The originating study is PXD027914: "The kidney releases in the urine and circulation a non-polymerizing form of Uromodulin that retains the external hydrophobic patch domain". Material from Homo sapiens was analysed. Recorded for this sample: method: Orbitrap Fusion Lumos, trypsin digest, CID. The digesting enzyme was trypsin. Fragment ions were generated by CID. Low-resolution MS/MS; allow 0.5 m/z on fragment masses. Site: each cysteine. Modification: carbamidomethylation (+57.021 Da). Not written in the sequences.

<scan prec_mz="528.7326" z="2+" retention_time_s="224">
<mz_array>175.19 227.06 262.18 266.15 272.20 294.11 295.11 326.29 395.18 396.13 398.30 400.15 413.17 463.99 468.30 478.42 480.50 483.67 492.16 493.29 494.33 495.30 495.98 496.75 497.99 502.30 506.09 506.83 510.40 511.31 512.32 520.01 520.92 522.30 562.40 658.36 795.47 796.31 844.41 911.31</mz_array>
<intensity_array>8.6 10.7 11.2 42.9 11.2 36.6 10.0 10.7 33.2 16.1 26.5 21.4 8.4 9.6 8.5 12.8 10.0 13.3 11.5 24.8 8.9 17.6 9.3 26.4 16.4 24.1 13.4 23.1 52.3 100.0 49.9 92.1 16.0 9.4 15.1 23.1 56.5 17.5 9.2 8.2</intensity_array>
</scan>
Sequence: TCHYYANK
P(correct): 0.99
Calculated mass: 1055.4495 Da | Precursor error: +1.1 ppm | Matched intensity: 26% | Cleavages seen: 4 of 7 | Protein match: Collagen alpha-2(IV) chain (COL4A2, P08572) | Taxon: Homo sapiens | Measured neutral mass: 1055.451 Da
Explained peaks: 495.30 is y4, 658.36 is y5, 795.47 is y6, 398.30 is y6 2+, 478.42 is y7 2+, 262.18 is b2, 520.01 is precursor-H2O 2+